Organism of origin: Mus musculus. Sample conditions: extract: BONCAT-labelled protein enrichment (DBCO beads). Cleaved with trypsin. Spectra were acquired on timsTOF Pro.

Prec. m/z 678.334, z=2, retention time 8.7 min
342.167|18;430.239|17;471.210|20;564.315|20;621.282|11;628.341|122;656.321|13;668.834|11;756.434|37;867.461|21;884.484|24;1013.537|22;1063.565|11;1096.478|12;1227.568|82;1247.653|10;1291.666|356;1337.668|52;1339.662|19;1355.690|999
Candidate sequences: {"TTM[Oxidation]RDLSQM[Oxidation]LK": "tentative"}
Identified fragments:
1096.478 b(9)